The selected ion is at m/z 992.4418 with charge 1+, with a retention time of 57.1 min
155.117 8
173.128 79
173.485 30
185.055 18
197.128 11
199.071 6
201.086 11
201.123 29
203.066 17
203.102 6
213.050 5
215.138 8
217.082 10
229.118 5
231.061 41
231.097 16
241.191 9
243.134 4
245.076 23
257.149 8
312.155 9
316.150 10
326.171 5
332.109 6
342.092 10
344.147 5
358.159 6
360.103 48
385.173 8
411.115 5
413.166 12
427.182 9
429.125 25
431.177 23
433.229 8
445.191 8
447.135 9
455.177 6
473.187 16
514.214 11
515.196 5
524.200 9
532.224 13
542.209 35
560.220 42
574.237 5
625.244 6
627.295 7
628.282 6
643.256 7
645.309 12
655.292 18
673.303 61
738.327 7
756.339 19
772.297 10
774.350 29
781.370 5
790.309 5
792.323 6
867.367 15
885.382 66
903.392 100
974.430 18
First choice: SIDDEITEA
How sure: 99%
Also possible: none
Mods: none
Formula: C40H65N9O20
Calculated monoisotopic mass: 991.4346 Da
Error: -0.1 ppm
Intensity explained: 75%
Bond coverage: 7 of 8
Observed mass: 991.435 Da
Residues the ladder does not order: S1-I2
Assigned peaks: a2 (173.128) | internal-IT-H2O (197.128) | y2-H2O (201.086) | b2 (201.123) | internal-DD-CO (203.066) | internal-TE-CO (203.102) | internal-IT (215.138) | internal-DE-CO (217.082) | internal-ID (229.118) | internal-DD (231.061) | internal-TE (231.097) | internal-EI (243.134) | internal-DE (245.076) | b3 (316.150) | internal-DDE-H2O (342.092) | internal-IDD (344.147) | internal-DEI (358.159) | internal-DDE (360.103) | b4-H2O (413.166) | b4 (431.177) | y4 (433.229) | internal-IDDE (473.187) | a5 (532.224) | b5-H2O (542.209) | b5 (560.220) | a6 (645.309) | b6-H2O (655.292) | b6 (673.303) | b7-H2O (756.339) | b7 (774.350) | y7 (792.323) | b8-H2O (885.382) | b8 (903.392) | precursor-H2O (974.430)

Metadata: The sample was sourced from Homo sapiens. Recorded for this sample: run type: fraction series; strain: SK-N-MC expressing HLA-A*02:01; material: cells; health: Ewing sarcoma; treatment: interferon gamma; dose: 100 IU/mL; time: 24 h; extract: HLA class I peptides (bb7.2 immunoprecipitation); fraction: 3. No protease step here; the peptides were measured undigested. Acquisition: HCD on Orbitrap Fusion.